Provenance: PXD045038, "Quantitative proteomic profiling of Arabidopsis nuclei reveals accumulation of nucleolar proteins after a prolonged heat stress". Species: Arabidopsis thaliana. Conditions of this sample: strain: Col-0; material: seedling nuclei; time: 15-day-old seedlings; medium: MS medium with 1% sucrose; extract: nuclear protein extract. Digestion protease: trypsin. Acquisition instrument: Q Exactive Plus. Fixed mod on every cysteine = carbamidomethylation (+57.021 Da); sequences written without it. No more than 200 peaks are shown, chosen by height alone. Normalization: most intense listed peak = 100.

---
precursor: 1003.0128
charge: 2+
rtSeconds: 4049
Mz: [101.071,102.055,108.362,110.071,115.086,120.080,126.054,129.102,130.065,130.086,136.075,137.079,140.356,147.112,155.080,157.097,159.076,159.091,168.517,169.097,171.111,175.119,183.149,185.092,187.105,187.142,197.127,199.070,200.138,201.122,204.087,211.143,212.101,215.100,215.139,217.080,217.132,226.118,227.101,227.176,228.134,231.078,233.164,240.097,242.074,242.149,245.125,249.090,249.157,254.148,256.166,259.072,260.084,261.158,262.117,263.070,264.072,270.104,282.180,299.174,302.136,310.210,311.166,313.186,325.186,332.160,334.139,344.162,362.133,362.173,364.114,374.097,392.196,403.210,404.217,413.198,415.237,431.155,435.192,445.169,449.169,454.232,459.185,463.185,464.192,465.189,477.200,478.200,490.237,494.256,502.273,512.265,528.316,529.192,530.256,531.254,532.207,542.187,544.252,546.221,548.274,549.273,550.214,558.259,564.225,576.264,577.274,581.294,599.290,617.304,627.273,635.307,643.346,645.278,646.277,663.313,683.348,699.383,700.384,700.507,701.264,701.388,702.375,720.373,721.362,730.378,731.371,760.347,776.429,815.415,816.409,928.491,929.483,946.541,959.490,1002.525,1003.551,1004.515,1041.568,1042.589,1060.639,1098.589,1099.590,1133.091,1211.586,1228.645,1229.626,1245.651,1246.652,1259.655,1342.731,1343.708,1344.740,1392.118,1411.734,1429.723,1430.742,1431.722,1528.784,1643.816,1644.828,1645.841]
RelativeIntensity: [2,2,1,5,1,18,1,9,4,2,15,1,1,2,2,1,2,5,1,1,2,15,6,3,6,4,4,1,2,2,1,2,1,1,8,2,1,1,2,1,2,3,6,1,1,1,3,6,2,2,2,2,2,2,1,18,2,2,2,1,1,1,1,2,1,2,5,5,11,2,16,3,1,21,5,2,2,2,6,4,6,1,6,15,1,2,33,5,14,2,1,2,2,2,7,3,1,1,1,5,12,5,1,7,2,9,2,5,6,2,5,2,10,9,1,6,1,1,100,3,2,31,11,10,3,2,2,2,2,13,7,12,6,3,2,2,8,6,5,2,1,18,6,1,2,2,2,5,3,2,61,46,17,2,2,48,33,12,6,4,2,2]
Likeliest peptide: LTM[Oxidation]DVSPFGLLDPLSPMR [confident, 99%]
Molecular formula: C89H145N21O27S2; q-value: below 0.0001; Protein: Heat shock protein 21, chloroplastic (HSP21, P31170); Protein positions: 76-93
Peak labels: 700.384 y(6), 1342.731 y(12), 1429.723 y(13), 477.200 b(4), 701.388 y(6) iso1, 403.210 y(3), 120.080 F immonium, 263.070 int M[Oxidation]D, 1098.589 y(10), 364.114 int TM[Oxidation]D, 175.119 y(1), 463.185 int TM[Oxidation]DV, 490.237 y(4), 815.415 y(7), 928.491 y(8), 548.274 a(5), 362.133 int M[Oxidation]DV, 643.346 int PFGLLD, 576.264 b(5), 645.278 b(6)-18, 215.139 b(2), 558.259 b(5)-18, 1099.590 y(10) iso1, 663.313 b(6), 183.149 int PL-28, 1528.784 y(14), 187.105 int VS, 459.185 b(4)-18, 449.169 int M[Oxidation]DVS, 249.090 int TM[Oxidation], 1041.568 y(9), 344.162 b(3)-18, 549.273 a(5) iso1, 478.200 b(4) iso1, 1245.651 y(11), 404.217 y(3) iso1, 1643.816 y(15), 197.127 b(2)-18, 187.142 a(2), 1246.652 y(11) iso1, 185.092 int SP, 245.125 int PF, 231.078 int TM[Oxidation]-18, 512.265 b(5)-64, 635.307 a(6), 1228.645 y(11)-17, 1644.828 y(15) iso1, 362.173 b(3), 1411.734 y(13)-18, 1645.841 y(15) iso2, 332.160 int SPF, 413.198 b(4)-64, 171.111 int GL, 201.122 int LS, 528.316 int PFGLL, 760.347 b(7), 264.072 int M[Oxidation]D iso1, 211.143 int PL, 683.348 y(6)-17, 215.100 int DV, 464.192 int TM[Oxidation]DV iso1, 646.277 b(6)-18 iso1, 157.097 int SP-28, 217.132 int PF-28, 227.176 int LL, 169.097 int VS-18